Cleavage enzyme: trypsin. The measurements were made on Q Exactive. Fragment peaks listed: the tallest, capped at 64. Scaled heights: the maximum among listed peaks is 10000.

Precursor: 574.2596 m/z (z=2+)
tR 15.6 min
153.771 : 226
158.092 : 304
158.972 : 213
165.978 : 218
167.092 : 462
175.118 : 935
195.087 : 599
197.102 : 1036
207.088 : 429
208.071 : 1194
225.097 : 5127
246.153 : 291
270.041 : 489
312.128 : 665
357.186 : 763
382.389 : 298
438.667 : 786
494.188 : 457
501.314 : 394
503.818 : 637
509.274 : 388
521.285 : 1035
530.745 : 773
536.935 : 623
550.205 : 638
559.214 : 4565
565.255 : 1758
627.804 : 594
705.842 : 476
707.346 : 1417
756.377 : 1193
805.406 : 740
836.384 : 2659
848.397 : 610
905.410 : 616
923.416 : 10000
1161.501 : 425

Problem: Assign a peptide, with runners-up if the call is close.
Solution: SHSEADQFAR [0.99]

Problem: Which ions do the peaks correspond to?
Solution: [(158.092, "y1-17"), (175.118, "y1"), (197.102, "a2"), (207.088, "b2-18"), (225.097, "b2"), (246.153, "y2"), (312.128, "b3"), (494.188, "b5-18"), (521.285, "y4"), (530.745, "y9(2+)"), (565.255, "precursor-18(2+)"), (707.346, "y6"), (836.384, "y7"), (905.410, "y8-18"), (923.416, "y8")]

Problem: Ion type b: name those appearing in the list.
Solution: b2 and b3.